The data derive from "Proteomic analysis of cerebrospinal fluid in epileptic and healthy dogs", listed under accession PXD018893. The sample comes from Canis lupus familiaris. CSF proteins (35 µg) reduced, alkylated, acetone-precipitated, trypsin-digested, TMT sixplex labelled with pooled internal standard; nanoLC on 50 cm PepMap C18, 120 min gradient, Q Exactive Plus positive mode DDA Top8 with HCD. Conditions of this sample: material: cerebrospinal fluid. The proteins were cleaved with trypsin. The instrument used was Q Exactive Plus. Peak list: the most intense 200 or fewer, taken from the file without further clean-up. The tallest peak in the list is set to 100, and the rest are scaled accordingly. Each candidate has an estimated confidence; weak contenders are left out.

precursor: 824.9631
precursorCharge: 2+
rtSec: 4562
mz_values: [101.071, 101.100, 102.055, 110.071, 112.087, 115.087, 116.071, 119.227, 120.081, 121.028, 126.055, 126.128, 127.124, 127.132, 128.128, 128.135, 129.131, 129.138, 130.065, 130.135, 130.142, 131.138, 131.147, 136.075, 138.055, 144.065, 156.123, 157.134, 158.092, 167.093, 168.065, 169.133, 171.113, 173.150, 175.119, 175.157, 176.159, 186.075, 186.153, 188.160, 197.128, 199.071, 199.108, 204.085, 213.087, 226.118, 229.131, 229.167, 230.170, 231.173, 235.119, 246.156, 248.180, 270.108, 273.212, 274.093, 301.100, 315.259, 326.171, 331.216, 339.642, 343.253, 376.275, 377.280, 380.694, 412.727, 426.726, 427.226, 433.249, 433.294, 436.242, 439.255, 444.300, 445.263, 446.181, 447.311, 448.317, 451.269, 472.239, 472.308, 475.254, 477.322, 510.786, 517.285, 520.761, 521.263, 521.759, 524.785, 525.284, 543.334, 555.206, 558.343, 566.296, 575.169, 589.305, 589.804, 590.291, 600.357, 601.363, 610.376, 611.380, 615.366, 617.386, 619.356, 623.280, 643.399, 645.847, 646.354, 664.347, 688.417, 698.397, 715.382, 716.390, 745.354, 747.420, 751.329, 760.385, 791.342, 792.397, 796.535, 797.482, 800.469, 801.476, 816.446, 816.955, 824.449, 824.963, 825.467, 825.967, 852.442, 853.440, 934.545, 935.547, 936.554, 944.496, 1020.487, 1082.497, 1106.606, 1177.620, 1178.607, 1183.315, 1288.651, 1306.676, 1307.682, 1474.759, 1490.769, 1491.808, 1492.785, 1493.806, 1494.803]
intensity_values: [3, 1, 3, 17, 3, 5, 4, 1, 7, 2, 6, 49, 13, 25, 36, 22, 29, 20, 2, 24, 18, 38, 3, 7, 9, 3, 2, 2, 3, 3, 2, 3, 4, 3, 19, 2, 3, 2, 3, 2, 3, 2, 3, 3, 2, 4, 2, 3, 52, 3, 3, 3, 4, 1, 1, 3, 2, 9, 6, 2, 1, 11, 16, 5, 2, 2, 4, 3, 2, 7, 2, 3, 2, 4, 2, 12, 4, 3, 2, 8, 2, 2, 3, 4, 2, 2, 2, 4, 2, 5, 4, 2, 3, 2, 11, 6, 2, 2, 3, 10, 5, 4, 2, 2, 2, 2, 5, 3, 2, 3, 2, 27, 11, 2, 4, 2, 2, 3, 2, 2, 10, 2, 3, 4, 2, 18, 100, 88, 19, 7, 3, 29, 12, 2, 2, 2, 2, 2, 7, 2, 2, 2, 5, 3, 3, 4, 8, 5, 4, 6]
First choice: (tmt)-LEAGDHPVELLAR (confidence 0.99)
PTMs: a TMT 6/10/11-plex tag on the N-terminus | Elemental formula: C70[13C]4H122N19[15N]O22 | Precursor mass error: -1.9 ppm | Intensity explained: 72% | Bond coverage: 11 of 12 | From protein: SPARC (SPARC, A0A8C0QBE3) | Precursor neutral mass: 1647.912 Da
Identified fragments: 175.119 y1+ +R, 246.156 y2+ +A, 601.363 y5+ +ELL, 797.482 y7+ +PV, 934.545 y8+ +H, 1106.606 y10+ +GD, 1306.676 y12+ +EA, 343.253 b1+ +(tmt)-L, 543.334 b3+ +EA, 600.357 b4+ +G, 715.382 b5+ +D, 852.442 b6+ +H, 426.726 b6++, 475.254 b7++ +P, 524.785 b8++ +V, 589.305 b9++ +E, 645.847 b10++ +L, 158.092 y1-NH3+, 229.131 y2-NH3+, 1288.651 y12-H2O+, 315.259 a1+, 444.300 a2+, 824.449 a6+, 816.446 precursor-NH3++, 824.963 precursor++, 326.171 internal PVE, 439.255 internal PVEL, 102.055 immonium E, 110.071 immonium H, 112.087 immonium R-NH3, 230.170 whole tag, 126.128 reporter, 127.124 reporter, 127.132 reporter, 128.128 reporter, 128.135 reporter, 129.131 reporter, 129.138 reporter, 130.135 reporter, 130.142 reporter, 131.138 reporter, 131.147 reporter, 231.173 whole tag iso1, 427.226 b6++ iso1, 525.284 b8++ iso1, 589.804 b9++ iso1, 646.354 b10++ iso1, 716.390 b5+ iso1, 825.467 precursor++ iso1, 825.967 precursor++ iso2, 853.440 b6+ iso1, 935.547 y8+ iso1, 936.554 y8+ iso2, 1307.682 y12+ iso1